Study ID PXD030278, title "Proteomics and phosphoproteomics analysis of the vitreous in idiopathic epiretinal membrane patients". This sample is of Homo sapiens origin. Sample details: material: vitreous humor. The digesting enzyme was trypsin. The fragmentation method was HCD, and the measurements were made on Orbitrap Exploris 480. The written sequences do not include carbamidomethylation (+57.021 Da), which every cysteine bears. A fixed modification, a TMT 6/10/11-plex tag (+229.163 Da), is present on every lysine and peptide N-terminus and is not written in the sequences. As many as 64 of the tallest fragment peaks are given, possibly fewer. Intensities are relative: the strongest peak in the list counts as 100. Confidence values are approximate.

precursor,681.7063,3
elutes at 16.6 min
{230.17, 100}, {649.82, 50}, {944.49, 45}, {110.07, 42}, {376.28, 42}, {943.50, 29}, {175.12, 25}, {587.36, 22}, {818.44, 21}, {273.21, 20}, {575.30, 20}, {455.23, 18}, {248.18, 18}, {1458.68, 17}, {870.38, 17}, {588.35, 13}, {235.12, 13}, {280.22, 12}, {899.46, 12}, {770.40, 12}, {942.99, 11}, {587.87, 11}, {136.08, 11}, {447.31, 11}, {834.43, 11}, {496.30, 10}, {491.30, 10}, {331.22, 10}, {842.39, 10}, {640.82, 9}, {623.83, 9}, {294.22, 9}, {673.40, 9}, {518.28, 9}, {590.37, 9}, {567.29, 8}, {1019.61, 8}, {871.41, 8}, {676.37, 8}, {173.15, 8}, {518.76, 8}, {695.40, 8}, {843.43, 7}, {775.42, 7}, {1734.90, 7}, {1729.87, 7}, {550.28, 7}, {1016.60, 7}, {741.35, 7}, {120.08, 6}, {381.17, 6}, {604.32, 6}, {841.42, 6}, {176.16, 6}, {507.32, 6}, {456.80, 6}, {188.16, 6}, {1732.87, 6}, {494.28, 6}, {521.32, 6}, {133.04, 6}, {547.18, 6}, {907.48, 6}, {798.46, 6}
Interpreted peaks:
ion	m/z
y(1)	376.28
y(2)	491.30
y(3)	590.37
y(6)(2+)	587.36
y(8)(2+)	695.40
y(9)(2+)	775.42
b(1)	331.22
b(2)	494.28
b(4)	741.35
b(5)	870.38
b(10)(2+)	834.43
a(5)	842.39
immonium C(cam)	133.04
immonium Y	136.08
cleaved tag	230.17
Top hit: TYCSEPEKVDK 0.99
Mods: only the fixed ones | Mass error: +0.4 ppm | Share of listed intensity explained: 31% | Backbone bonds with an ion: 8 of 10 | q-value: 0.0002 | Protein match: Ceruloplasmin (CP, P00450) | Measured neutral mass: 2042.097 Da | Stretches of unproven order: P6-K8